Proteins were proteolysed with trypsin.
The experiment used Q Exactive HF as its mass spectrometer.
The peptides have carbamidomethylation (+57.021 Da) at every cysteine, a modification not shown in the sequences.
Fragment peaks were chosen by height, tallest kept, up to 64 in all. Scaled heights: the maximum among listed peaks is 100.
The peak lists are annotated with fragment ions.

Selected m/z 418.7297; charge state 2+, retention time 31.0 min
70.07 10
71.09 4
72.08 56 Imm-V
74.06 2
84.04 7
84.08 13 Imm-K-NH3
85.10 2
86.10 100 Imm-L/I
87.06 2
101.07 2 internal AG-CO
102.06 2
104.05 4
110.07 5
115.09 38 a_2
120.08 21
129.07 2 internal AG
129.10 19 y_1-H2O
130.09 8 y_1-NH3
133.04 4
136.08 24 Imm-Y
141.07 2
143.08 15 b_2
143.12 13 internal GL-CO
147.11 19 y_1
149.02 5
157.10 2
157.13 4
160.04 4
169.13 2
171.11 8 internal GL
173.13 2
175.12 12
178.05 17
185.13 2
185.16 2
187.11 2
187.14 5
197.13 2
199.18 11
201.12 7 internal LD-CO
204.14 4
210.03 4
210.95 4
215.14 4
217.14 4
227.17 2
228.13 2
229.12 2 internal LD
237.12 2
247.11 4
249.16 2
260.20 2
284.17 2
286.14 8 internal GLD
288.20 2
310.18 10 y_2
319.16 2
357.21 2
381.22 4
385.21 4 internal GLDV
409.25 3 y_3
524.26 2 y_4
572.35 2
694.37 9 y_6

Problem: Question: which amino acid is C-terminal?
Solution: Lysine, symbol K.

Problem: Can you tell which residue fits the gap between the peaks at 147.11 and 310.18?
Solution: It works out to 163.07, which fits tyrosine (Y) (residue mass 163.06).

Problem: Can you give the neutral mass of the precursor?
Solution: Evaluating 2 × (m/z − 1.00728) gives 835.445 Da.

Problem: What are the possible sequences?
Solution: AAGLDVYK (confidence 98%)

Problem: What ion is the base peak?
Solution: The peak at m/z 86.10 is Imm-L/I: the immonium ion of leucine or isoleucine.

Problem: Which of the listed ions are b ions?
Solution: b2.